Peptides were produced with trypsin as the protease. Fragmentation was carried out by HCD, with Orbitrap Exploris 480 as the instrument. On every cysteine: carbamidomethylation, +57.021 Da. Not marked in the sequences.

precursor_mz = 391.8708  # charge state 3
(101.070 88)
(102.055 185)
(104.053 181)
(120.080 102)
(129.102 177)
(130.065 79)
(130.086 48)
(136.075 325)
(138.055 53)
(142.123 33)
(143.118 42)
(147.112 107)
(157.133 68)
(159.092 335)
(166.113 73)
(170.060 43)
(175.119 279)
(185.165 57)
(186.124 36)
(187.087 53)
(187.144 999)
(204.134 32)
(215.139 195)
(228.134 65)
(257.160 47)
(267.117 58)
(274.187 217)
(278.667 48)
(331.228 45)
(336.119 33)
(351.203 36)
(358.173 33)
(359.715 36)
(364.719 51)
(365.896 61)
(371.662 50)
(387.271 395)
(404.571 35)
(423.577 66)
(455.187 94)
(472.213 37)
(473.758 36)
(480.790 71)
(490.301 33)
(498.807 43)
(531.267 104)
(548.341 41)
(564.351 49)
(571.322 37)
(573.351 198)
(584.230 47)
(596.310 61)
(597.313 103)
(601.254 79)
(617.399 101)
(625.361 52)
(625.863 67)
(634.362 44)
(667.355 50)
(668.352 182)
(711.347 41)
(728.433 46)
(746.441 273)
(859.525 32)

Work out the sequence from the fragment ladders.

For the precursor at m/z 391.8708 in charge state 3+, the neutral mass is 1172.591 Da.

Reading from the C-terminal end, the y series starts at water plus a proton (19.018):
y1 175.119: +156.101 = R
y2 274.187: +99.068 = V
y3 387.271: +113.084 = L/I
y4 573.351: +186.080 = W
Final y -> MH+: 600.25 = an open gap

b series read N-terminus first; origin at a proton (1.007):
b ion 358.173: +357.166 = an open gap
b ion 472.213: +114.040 = N
b ion 601.254: +129.041 = E

So far the sequence reads [gap 357.166]NEWLVR, with masses in place of the unread parts. Each L may be isoleucine.

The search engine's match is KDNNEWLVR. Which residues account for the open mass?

The gap of 357.166 is KDN, calculated 357.165.
The peptide's calculated mass is 1172.594 Da.

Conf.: 99%
Identified fragments:
y1: 175.119
y2: 274.187
y3: 387.271
y4: 573.351
b3: 358.173
b4: 472.213
b5: 601.254
y2-NH3: 257.160
y4-NH3 2+: 278.667
b4-NH3: 455.187
b5-NH3: 584.230
Imm-E: 102.055
Imm-W: 159.092